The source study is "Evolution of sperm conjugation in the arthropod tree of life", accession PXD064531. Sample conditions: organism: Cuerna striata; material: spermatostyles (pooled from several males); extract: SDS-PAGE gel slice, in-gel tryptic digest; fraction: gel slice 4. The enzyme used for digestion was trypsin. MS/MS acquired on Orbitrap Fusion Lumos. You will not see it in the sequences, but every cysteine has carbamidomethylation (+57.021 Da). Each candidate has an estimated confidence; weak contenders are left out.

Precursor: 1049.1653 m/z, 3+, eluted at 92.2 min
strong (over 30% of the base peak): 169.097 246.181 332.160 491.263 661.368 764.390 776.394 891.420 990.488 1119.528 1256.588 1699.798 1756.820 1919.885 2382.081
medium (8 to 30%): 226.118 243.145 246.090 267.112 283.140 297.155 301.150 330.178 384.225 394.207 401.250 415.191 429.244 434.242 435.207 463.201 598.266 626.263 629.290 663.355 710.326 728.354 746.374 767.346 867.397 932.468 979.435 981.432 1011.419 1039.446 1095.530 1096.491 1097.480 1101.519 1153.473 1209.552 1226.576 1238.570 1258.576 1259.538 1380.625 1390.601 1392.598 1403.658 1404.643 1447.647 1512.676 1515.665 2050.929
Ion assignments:
246.181,y2
434.242,y4
491.263,y5
661.368,y7
776.394,y8
891.420,y9
990.488,y10
1119.528,y11
1256.588,y12
1403.658,y13
1699.798,y16
1756.820,y17
1919.885,y18
2050.929,y19
2382.081,y22
243.145,b2
330.178,b3
429.244,b4
764.390,b7
1226.576,b11
1101.519,y11-18
1238.570,y12-18
226.118,b2-17
746.374,b7-18
1209.552,b11-17
401.250,a4
169.097,int PA
246.090,int GGM
283.140,int NSV-18
297.155,int PAQ
301.150,int NSV
332.160,int PAY
463.201,int PAYM
626.263,int PAYMY
710.326,int PAQFHE
Best hit: KNSVFSTPAYMYGPAQFHEVDDGIGGMVK (0.99)
Mods: none; Elemental formula: C141H209N35O43S2; Theoretical neutral mass: 3144.4685 Da; Bond coverage: 18 of 28; Measured neutral mass: 3144.474 Da; Order not shown by the fragments: K1-N2, F5-T7, P8-Y10, P14-Q16, G23-I24, G26-M27, V28-K29